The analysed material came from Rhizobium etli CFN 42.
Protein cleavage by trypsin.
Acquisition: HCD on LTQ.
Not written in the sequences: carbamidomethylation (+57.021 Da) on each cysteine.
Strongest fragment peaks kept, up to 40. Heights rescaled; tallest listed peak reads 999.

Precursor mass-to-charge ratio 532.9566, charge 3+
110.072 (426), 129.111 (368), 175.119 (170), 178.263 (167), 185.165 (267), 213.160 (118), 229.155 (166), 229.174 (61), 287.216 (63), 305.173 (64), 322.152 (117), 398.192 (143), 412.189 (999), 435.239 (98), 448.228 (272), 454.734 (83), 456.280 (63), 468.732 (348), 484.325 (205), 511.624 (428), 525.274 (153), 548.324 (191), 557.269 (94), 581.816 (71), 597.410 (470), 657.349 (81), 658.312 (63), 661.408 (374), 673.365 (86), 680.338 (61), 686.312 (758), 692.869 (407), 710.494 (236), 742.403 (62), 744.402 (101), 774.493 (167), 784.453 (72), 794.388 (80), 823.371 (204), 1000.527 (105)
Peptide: REEAAEHLLLIM[Oxidation]R
Conf.: near certain
Molecular formula: C68H117N21O21S
Precursor mass error: +1.6 ppm
Intensity explained: 66%
Bond coverage: 8 of 12
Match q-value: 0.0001
Taxon: Rhizobium etli
Measured neutral mass: 1595.848 Da
Order not shown by the fragments: R1-A5
Assigned peaks:
110.072 426 immonium H
129.111 368 unknown
175.119 170 y(1)
178.263 167 unknown
185.165 267 unknown
213.160 118 unknown
229.155 166 unknown
229.174 61 unknown
287.216 63 unknown
305.173 64 unknown
322.152 117 y(2)
398.192 143 unknown
412.189 999 b(7)²⁺
435.239 98 y(3)
448.228 272 unknown
454.734 83 unknown
456.280 63 y(7)²⁺
468.732 348 b(8)²⁺
484.325 205 y(4)-CH4SO
511.624 428 precursor-CH4SO³⁺
525.274 153 b(9)²⁺
548.324 191 y(4)
557.269 94 b(5)
581.816 71 b(10)²⁺
597.410 470 y(5)-CH4SO
657.349 81 unknown
658.312 63 unknown
661.408 374 y(5)
673.365 86 unknown
680.338 61 unknown
686.312 758 b(6)
692.869 407 unknown
710.494 236 y(6)-CH4SO
742.403 62 unknown
744.402 101 unknown
774.493 167 y(6)
784.453 72 unknown
794.388 80 unknown
823.371 204 b(7)
1000.527 105 unknown